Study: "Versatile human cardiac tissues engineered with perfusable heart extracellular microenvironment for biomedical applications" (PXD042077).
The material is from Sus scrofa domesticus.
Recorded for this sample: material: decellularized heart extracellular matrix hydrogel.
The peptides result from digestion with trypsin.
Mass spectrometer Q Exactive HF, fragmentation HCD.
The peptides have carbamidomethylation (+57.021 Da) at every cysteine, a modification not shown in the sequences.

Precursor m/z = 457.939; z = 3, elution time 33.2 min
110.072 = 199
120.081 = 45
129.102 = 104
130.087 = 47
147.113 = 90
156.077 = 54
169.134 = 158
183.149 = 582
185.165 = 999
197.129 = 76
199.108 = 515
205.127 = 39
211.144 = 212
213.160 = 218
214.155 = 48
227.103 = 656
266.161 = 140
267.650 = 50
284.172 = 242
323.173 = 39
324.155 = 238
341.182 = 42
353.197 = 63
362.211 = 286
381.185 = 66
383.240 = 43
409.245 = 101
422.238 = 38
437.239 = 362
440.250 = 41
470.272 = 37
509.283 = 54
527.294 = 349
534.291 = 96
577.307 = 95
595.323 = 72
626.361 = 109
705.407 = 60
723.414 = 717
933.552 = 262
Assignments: 147.113 [y1 +K], 284.172 [y2 +H], 383.240 [y3 +V], 470.272 [y4 +S], 527.294 [y5 +G], 626.361 [y6 +V], 723.414 [y7 +P], 362.211 [y7^2], 933.552 [y9 +PI], 213.160 [b2 +VI], 129.102 [y1-H2O], 130.087 [y1-NH3], 266.161 [y2-H2O], 509.283 [y5-H2O], 705.407 [y7-H2O], 185.165 [a2], 169.134 [internal PV-CO], 183.149 [internal IP-CO], 197.129 [internal PV], 199.108 [internal PE-CO], 211.144 [internal IP], 227.103 [internal PE], 324.155 [internal PEP], 341.182 [internal PVGS], 381.185 [internal GSVH], 437.239 [internal IPEP], 440.250 [internal PVGSV], 534.291 [internal PEPIP], 577.307 [internal PVGSVH], 110.072 [immonium H]
Interpretation: VIPEPIPVGSVHK, confident
Modified residues: none
Calculated monoisotopic mass: 1370.7922 Da
Matched intensity: 93%
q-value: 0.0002
Observed mass: 1370.795 Da
Residues the ladder does not order: V1-I2, P3-E4, P5-I6